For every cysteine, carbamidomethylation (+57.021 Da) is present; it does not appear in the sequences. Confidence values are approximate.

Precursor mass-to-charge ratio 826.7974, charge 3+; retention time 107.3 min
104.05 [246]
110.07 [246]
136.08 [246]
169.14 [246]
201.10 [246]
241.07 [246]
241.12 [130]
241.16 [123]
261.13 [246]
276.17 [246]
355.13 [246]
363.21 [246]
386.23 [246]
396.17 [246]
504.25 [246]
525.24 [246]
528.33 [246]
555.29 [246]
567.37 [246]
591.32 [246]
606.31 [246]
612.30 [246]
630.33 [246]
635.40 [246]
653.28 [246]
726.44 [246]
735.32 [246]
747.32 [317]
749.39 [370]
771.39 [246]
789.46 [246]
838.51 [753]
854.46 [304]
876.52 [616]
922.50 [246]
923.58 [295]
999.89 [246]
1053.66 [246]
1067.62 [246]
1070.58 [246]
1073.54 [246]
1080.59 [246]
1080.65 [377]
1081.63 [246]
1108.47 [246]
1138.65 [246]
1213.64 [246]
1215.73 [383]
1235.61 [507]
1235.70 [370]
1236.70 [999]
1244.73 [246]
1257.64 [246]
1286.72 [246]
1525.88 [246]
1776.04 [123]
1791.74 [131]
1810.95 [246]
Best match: VRIPTTGIIEYPFDLQSIIFR 0.90
Modified residues: none; Chemical formula: C117H184N28O31; Calculated monoisotopic mass: 2477.3682 Da; Precursor mass error: +0.9 ppm; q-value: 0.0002
Assigned peaks: y7 at 876.52, y10 at 1235.70, y15 at 1810.95, b5 at 567.37, b7²⁺ at 363.21, b8 at 838.51, b10 at 1080.65, b16²⁺ at 922.50, b19-NH3²⁺ at 1070.58, imm. Y at 136.08

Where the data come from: The sample was taken from Cyprinus carpio. Recorded for this sample: material: skin mucus; treatment: non-exposed control; group: non-exposed control. Proteins were subjected to digestion with trypsin. Measurements were performed with TripleTOF 5600 as the instrument.